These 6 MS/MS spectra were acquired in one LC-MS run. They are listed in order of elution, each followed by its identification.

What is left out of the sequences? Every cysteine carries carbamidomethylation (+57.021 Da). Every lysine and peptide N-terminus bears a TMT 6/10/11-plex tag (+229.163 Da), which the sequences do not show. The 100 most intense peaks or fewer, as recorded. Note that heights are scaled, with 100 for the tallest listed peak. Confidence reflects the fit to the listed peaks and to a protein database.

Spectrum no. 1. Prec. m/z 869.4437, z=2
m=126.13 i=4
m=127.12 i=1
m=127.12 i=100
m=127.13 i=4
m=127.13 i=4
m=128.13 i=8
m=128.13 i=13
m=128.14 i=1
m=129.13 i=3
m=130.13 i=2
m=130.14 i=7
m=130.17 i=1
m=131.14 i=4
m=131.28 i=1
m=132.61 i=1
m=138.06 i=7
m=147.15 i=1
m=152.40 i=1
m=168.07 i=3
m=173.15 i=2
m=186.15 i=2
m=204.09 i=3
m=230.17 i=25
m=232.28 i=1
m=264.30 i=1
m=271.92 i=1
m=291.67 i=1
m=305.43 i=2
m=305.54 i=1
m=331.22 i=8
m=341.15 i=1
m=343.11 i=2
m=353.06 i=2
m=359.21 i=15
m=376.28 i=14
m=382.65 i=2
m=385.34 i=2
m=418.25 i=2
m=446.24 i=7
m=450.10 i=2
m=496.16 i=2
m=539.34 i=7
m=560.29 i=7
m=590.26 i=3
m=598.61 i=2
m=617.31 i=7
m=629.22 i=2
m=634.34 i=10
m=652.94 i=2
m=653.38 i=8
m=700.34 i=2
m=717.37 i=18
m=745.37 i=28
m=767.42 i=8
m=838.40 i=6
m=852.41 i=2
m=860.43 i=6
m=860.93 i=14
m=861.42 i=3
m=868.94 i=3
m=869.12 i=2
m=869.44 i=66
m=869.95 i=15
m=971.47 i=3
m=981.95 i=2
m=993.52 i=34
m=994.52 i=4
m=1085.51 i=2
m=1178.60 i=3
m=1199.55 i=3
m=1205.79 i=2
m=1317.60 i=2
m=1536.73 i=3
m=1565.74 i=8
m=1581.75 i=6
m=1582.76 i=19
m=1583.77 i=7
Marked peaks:
376.28 → y1 +K
539.34 → y2 +Y
653.38 → y3 +N
767.42 → y4 +N
993.52 → y6 +PE
1178.60 → y8 +GQ
359.21 → b1 +E
446.24 → b2 +S
560.29 → b3 +N
617.31 → b4 +G
745.37 → b5 +Q
971.47 → b7 +PE
1085.51 → b8 +N
1199.55 → b9 +N
331.22 → a1
418.25 → a2
717.37 → a5
860.43 → parent-H2O++
860.93 → parent-NH3++
869.44 → parent++
341.15 → int(PEN)
230.17 → intact tag
126.13 → reporter ion
127.12 → reporter ion
127.12 → reporter ion
127.13 → reporter ion
127.13 → reporter ion
128.13 → reporter ion
128.13 → reporter ion
128.14 → reporter ion
129.13 → reporter ion
130.13 → reporter ion
130.14 → reporter ion
131.14 → reporter ion
869.95 → parent++ M+1
994.52 → y6 M+1
Hits:
1) ESNGQPENNYK 0.99
Error: -0.4 ppm; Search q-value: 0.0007; Precursor neutral mass: 1736.873 Da; Residues whose order the peaks leave open: P6-E7

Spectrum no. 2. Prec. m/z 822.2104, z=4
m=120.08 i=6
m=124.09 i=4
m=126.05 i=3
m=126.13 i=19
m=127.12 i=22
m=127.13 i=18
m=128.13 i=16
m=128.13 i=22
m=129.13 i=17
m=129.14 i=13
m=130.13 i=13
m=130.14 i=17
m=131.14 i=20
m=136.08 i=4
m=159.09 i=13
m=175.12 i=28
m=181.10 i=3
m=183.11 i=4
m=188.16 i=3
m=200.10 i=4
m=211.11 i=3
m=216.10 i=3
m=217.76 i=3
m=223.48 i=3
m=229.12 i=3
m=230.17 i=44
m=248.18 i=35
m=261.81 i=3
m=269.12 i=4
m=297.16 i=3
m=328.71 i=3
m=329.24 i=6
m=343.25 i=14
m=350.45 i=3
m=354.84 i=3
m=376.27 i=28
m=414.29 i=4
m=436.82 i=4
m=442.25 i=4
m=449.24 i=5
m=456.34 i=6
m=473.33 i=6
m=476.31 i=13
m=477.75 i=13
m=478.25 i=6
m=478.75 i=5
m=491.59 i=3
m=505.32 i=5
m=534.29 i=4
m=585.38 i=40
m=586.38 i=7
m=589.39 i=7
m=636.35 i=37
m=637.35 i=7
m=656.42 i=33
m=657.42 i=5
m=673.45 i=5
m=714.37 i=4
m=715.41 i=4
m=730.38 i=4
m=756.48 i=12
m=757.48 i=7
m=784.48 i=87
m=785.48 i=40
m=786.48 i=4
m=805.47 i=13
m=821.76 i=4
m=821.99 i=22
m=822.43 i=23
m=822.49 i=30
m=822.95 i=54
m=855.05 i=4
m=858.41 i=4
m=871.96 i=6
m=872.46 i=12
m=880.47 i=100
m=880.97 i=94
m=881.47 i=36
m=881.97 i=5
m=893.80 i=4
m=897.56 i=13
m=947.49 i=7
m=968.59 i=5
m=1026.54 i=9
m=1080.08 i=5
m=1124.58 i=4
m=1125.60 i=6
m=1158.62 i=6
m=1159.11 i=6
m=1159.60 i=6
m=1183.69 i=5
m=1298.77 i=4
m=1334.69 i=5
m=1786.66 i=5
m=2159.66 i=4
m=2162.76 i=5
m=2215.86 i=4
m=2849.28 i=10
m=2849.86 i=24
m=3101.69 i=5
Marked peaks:
175.12 → y1 +R
636.35 → y5
947.49 → y8 +PVD
880.47 → y15++
1158.62 → y21++
343.25 → b1 +L
456.34 → b2 +L
585.38 → b3 +E
656.42 → b4 +A
784.48 → b5 +Q
897.56 → b6 +I
968.59 → b7 +A
1183.69 → b10 +TGG
871.96 → y15-NH3++
756.48 → a5
200.10 → int(AQ)
216.10 → int(TGG)
229.12 → int(ID)
714.37 → int(PVHSHR)
136.08 → imm(Y)
230.17 → intact tag
126.13 → reporter ion
127.12 → reporter ion
127.13 → reporter ion
128.13 → reporter ion
128.13 → reporter ion
129.13 → reporter ion
129.14 → reporter ion
130.13 → reporter ion
130.14 → reporter ion
131.14 → reporter ion
586.38 → b3 M+1
637.35 → y5 M+1
657.42 → b4 M+1
757.48 → a5 M+1
785.48 → b5 M+1
786.48 → b5 M+2
872.46 → y15-NH3++ M+1
880.97 → y15++ M+1
881.47 → y15++ M+2
881.97 → y15++ M+3
1159.11 → y21++ M+1
Hits:
1) LLEAQIATGGIIDPVHSHRVPVDVAYQR isolated at M+2 0.90
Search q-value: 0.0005; Organism: Homo sapiens; Precursor neutral mass: 3284.812 Da (M+2 peak); Residues whose order the peaks leave open: T8-G10, I11-D13, P14-V20, P21-D23, V24-Q27

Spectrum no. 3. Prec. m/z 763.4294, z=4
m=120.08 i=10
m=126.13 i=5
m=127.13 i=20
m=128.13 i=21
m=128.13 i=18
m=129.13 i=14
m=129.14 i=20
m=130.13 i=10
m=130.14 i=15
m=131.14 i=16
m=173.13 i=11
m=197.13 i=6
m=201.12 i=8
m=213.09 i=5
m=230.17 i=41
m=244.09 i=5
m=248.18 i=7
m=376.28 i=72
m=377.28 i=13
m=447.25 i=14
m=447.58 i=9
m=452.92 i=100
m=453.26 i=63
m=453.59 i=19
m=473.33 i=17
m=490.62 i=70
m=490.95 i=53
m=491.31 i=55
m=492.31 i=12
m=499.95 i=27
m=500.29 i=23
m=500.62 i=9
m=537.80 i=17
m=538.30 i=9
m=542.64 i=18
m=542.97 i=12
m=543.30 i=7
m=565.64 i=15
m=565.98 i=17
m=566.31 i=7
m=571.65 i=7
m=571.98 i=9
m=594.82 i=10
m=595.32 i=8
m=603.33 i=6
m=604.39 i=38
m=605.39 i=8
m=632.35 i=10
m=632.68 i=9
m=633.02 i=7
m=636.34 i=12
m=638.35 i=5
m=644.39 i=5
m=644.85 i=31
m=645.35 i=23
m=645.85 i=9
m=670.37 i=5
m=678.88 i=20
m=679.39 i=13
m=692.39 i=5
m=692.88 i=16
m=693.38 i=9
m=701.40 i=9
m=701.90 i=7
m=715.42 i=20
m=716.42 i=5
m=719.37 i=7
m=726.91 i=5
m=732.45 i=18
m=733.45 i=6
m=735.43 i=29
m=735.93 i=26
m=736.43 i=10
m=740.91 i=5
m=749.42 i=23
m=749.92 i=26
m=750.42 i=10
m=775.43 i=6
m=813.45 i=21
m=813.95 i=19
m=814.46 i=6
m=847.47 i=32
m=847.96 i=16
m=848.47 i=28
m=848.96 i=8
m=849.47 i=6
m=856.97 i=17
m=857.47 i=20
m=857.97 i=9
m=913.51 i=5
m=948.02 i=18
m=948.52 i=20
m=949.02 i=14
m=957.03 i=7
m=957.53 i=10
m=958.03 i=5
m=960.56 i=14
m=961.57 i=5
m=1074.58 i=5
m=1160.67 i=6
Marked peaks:
376.28 → y1 +K
491.31 → y2 +D
604.39 → y3 +L
732.45 → y4 +Q
847.47 → y5 +D
960.56 → y6 +L
1160.67 → y8 +SL
537.80 → b7++
594.82 → b8++ +N
715.42 → y4-NH3
120.08 → imm(F)
230.17 → intact tag
126.13 → reporter ion
127.13 → reporter ion
128.13 → reporter ion
128.13 → reporter ion
129.13 → reporter ion
129.14 → reporter ion
130.13 → reporter ion
130.14 → reporter ion
131.14 → reporter ion
377.28 → y1 M+1
492.31 → y2 M+1
538.30 → b7++ M+1
595.32 → b8++ M+1
605.39 → y3 M+1
716.42 → y4-NH3 M+1
733.45 → y4 M+1
961.57 → y6 M+1
Hits:
1) FNVNRVDNM[Oxidation]IIQSISLLDQLDK isolated at M+1 0.90
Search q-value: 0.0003; Organism: Homo sapiens; Precursor neutral mass: 3049.688 Da (M+1 peak); Residues whose order the peaks leave open: F1-D7, M9-I14, S15-L16

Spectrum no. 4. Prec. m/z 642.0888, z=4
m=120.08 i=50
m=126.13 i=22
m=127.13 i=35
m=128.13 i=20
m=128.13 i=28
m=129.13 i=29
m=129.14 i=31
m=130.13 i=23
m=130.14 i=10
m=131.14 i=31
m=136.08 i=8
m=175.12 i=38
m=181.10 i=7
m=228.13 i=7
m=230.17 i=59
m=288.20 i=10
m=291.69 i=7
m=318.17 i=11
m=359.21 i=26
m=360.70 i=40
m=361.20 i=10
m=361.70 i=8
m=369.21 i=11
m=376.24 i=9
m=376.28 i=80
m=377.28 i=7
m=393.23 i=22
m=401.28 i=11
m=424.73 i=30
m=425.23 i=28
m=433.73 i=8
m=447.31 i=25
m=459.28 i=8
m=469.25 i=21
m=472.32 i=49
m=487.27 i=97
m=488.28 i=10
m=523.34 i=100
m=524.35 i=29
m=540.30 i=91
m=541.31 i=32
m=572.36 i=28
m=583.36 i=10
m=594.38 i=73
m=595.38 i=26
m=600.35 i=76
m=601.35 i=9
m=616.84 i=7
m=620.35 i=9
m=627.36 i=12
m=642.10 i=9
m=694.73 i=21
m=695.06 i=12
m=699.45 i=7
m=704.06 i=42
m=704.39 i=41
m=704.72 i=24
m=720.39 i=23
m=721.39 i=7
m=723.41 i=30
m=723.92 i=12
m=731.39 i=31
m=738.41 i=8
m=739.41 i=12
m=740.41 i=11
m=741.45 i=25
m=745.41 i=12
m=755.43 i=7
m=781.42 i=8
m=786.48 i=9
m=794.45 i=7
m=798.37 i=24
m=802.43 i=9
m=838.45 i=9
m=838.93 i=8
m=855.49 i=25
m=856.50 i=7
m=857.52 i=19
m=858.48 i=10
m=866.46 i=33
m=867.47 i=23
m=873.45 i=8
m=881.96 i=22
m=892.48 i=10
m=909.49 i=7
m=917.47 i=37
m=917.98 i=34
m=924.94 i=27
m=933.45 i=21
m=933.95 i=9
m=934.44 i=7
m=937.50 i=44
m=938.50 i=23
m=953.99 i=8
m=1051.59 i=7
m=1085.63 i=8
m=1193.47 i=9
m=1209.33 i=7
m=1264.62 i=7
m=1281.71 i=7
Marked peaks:
175.12 → y1 +R
288.20 → y2 +L
401.28 → y3 +L
472.32 → y4 +A
699.45 → y6 +VQ
786.48 → y7 +S
857.52 → y8 +A
1085.63 → y10 +DL
723.41 → y13++ +FGR
838.45 → y15++ +DD
881.96 → y16++ +S
917.47 → y17++ +A
359.21 → b1 +E
487.27 → b2 +Q
731.39 → b4 +LM
802.43 → b5 +A
933.45 → b15++
583.36 → y5-NH3
873.45 → y16-NH3++
924.94 → b15-NH3++
459.28 → a2
572.36 → a3
120.08 → imm(F)
230.17 → intact tag
126.13 → reporter ion
127.13 → reporter ion
128.13 → reporter ion
128.13 → reporter ion
129.13 → reporter ion
129.14 → reporter ion
130.13 → reporter ion
130.14 → reporter ion
131.14 → reporter ion
488.28 → b2 M+1
723.92 → y13++ M+1
917.98 → y17++ M+1
933.95 → b15++ M+1
934.44 → b15++ M+2
Hits:
1) EQLMASDDFGRDLASVQALLR isolated at M+1 0.99
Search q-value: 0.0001; Organism: Homo sapiens; Precursor neutral mass: 2564.326 Da (M+1 peak); Residues whose order the peaks leave open: L3-M4, F9-R11, D12-L13, V16-Q17

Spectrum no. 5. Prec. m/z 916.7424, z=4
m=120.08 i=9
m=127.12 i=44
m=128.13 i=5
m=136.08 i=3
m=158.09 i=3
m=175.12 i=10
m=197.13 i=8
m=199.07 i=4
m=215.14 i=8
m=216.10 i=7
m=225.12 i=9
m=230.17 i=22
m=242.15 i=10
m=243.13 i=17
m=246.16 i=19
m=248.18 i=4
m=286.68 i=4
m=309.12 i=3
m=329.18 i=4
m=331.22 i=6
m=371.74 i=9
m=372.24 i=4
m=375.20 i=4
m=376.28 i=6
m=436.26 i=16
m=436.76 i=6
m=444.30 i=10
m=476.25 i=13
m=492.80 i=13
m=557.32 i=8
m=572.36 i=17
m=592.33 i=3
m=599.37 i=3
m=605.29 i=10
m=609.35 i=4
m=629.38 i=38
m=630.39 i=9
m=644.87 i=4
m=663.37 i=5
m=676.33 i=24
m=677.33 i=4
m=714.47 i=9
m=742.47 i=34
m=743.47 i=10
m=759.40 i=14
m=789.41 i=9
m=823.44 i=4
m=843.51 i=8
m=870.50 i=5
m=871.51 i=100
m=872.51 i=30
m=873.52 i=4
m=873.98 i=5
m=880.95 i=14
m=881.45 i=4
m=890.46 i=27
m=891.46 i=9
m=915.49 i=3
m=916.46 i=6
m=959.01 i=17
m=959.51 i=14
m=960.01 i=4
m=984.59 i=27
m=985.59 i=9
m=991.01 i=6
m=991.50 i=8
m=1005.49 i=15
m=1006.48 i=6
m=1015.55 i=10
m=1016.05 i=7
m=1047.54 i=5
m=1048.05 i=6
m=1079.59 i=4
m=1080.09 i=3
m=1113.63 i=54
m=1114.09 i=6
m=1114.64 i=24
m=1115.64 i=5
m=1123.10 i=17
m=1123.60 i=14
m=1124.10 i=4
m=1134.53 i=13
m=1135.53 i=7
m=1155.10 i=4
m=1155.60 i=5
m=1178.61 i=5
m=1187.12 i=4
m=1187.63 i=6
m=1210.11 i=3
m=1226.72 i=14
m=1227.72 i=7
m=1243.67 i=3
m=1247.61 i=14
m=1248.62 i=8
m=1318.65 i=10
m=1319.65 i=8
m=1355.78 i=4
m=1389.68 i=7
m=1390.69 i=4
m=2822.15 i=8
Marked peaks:
175.12 → y1 +R
246.16 → y2 +A
375.20 → y3 +E
476.25 → y4 +T
605.29 → y5 +E
676.33 → y6 +A
789.41 → y7 +L
890.46 → y8 +T
1005.49 → y9 +D
1134.53 → y10 +E
1247.61 → y11 +L
1318.65 → y12 +A
1389.68 → y13 +A
873.98 → y14++ +K
991.01 → y16++ +SM[Oxidation]
1047.54 → y17++ +L
1155.10 → y19++ +SQ
331.22 → b1 +T
444.30 → b2 +L
572.36 → b3 +Q
629.38 → b4 +G
742.47 → b5 +L
871.51 → b6 +E
984.59 → b7 +I
1113.63 → b8 +E
1226.72 → b9 +L
158.09 → y1-NH3
959.01 → y16-CH4SO++
1015.55 → y17-CH4SO++
1123.10 → y19-CH4SO++
1210.11 → y20-H2O++
714.47 → a5
843.51 → a6
197.13 → int(TL-H2O)
215.14 → int(TL)
216.10 → int(QS)
225.12 → int(LE-H2O)
242.15 → int(LQ)
243.13 → int(LE)
329.18 → int(LQS)
592.33 → int(SM[Oxidation]K)
663.37 → int(SM[Oxidation]KA)
230.17 → intact tag
127.12 → reporter ion
128.13 → reporter ion
630.39 → b4 M+1
677.33 → y6 M+1
743.47 → b5 M+1
872.51 → b6 M+1
873.52 → b6 M+2
891.46 → y8 M+1
959.51 → y16-CH4SO++ M+1
960.01 → y16-CH4SO++ M+2
985.59 → b7 M+1
991.50 → y16++ M+1
1006.48 → y9 M+1
1016.05 → y17-CH4SO++ M+1
1048.05 → y17++ M+1
1114.64 → b8 M+1
1115.64 → b8 M+2
1123.60 → y19-CH4SO++ M+1
1124.10 → y19-CH4SO++ M+2
1135.53 → y10 M+1
1155.60 → y19++ M+1
1227.72 → b9 M+1
1248.62 → y11 M+1
1319.65 → y12 M+1
1390.69 → y13 M+1
Hits:
1) TLQGLEIELQSQLSM[Oxidation]KAALEDTLAETEAR isolated at M+1 0.99
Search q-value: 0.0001; Organism: Homo sapiens; Precursor neutral mass: 3662.940 Da (M+1 peak); Residues whose order the peaks leave open: S11-Q12, S14-M15

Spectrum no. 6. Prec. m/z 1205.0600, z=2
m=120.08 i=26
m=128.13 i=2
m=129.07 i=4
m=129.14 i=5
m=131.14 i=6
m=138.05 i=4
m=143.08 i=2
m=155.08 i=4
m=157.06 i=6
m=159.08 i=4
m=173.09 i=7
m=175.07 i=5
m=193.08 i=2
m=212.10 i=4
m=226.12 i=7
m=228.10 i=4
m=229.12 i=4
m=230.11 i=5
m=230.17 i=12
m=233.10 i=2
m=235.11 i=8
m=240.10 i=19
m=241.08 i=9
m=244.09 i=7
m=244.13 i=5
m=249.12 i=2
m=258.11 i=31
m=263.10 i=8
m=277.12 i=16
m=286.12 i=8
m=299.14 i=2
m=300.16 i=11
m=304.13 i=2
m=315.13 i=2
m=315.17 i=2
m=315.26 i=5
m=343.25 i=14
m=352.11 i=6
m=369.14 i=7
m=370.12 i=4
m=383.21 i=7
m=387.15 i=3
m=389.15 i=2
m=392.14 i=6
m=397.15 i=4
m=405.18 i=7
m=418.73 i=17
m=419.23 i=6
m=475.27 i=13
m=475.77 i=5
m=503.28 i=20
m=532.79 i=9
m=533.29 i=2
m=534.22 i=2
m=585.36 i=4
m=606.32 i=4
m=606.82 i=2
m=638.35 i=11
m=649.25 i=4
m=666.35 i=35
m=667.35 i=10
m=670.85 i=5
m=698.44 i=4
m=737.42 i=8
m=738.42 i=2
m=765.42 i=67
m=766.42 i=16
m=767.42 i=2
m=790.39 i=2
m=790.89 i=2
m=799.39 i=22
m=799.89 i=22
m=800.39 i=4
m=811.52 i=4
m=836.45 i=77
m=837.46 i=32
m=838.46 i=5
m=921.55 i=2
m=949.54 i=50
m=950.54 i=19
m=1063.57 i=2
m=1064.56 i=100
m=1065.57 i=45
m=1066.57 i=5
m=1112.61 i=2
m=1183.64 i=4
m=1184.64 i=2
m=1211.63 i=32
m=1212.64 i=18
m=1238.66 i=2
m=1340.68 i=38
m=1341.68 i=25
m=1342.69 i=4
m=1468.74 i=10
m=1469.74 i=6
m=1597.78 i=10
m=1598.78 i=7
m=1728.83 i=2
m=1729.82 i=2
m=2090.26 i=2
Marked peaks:
193.08 → y2 +SS
343.25 → b1 +L
503.28 → b2 +C
666.35 → b3 +Y
765.42 → b4 +V
836.45 → b5 +A
949.54 → b6 +L
1064.56 → b7 +D
1211.63 → b8 +F
1340.68 → b9 +E
1468.74 → b10 +Q
1597.78 → b11 +E
1728.83 → b12 +M
175.07 → y2-H2O
315.26 → a1
638.35 → a3
737.42 → a4
921.55 → a6
1183.64 → a8
143.08 → int(AA)
155.08 → int(AT-H2O)
159.08 → int(AS)
173.09 → int(AT)
212.10 → int(AAS-H2O)
226.12 → int(ATA-H2O)
229.12 → int(LD)
230.11 → int(AAS)
235.11 → int(DF-CO)
240.10 → int(EQ-H2O)
244.13 → int(ATA)
249.12 → int(FE-CO)
258.11 → int(EQ)
263.10 → int(DF)
277.12 → int(FE)
286.12 → int(MAT-H2O)
300.16 → int(ALD)
304.13 → int(MAT)
315.17 → int(ATAA)
369.14 → int(EQE-H2O)
387.15 → int(EQE)
389.15 → int(QEM)
392.14 → int(DFE)
405.18 → int(FEQ)
534.22 → int(FEQE)
120.08 → imm(F)
230.17 → intact tag
128.13 → reporter ion
129.14 → reporter ion
131.14 → reporter ion
667.35 → b3 M+1
738.42 → a4 M+1
766.42 → b4 M+1
767.42 → b4 M+2
837.46 → b5 M+1
838.46 → b5 M+2
950.54 → b6 M+1
1065.57 → b7 M+1
1066.57 → b7 M+2
1184.64 → a8 M+1
1212.64 → b8 M+1
1341.68 → b9 M+1
1342.69 → b9 M+2
1469.74 → b10 M+1
1598.78 → b11 M+1
Hits:
1) LCYVALDFEQEMATAASSSS 0.99
Error: -1.0 ppm; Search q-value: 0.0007; Precursor neutral mass: 2408.105 Da; Residues whose order the peaks leave open: A13-S18

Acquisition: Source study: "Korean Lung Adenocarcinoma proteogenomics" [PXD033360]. Sample organism: Homo sapiens. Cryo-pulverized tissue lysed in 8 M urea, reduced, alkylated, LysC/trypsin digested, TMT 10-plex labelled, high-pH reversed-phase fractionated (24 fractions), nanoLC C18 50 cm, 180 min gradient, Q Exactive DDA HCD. Conditions of this sample: material: lung tissue; clinical group: never-smoker lung adenocarcinoma without EGFR or ALK alteration; extract: tryptic peptides, high-pH reversed-phase fraction, global proteome; fraction: 17. The proteins were cleaved with trypsin. Spectra were acquired by HCD fragmentation; the instrument was Q Exactive.